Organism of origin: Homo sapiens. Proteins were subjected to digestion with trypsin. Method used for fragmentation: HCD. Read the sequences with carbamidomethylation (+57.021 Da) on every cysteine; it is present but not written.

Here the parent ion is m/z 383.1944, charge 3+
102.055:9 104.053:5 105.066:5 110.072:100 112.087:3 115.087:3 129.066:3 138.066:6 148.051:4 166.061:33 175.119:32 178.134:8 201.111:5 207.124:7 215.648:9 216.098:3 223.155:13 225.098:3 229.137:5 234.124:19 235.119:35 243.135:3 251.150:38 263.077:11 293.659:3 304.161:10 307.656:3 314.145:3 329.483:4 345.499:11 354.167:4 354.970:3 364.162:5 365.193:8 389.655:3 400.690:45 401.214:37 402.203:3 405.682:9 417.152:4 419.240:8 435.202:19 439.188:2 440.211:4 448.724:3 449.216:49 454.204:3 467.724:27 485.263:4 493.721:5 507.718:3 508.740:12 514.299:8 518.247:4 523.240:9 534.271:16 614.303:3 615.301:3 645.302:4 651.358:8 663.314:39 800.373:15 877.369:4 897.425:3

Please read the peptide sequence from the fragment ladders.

The precursor has m/z 383.1944 and charge 3+, which gives a neutral mass of 1146.561 Da.

y series, C-terminal end first, starting from the mass of water plus a proton (19.018):
y1 175.119: +156.101 = R
y2 304.161: +129.042 = perhaps E
y3 435.202: +131.041 = M
y4 534.271: +99.069 = V
y5 663.314: +129.043 = E
y6 800.373: +137.059 = H
y7 897.425: +97.052 = P
End of the y ladder to MH+: 250.14 = possibly H + L/I

Start at 1.007 (a proton) and follow the b series from the N-terminus:
b2 251.150: +250.143 = possibly H + L/I
b4 485.263: +234.113 = possibly A + Y, or F + S, or H + P
b5 614.303: +129.040 = E

Combined: {250.143}PHEVM{129.042}R. These steps give only the mass of each gap.

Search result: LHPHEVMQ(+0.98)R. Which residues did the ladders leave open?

LH accounts for the 250.143 gap (calc. 250.143).
Q(+0.98) accounts for the 129.042 gap (calc. 129.043).
Whole peptide: calculated 1146.560 Da, measured 1146.561.

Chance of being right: 99%
Ion assignments:
175.119	y1
304.161	y2
435.202	y3
534.271	y4
663.314	y5
800.373	y6
400.690	y6++
897.425	y7
449.216	y7++
345.499	y8+++
251.150	b2
485.263	b4
243.135	b4++
614.303	b5
307.656	b5++
645.302	y5-H2O
440.211	y7-H2O++
508.740	y8-H2O++
223.155	a2
207.124	int HP-CO
235.119	int HP
364.162	int PHE
102.055	imm(E)
104.053	imm(M)
110.072	imm(H)
112.087	imm(R-NH3)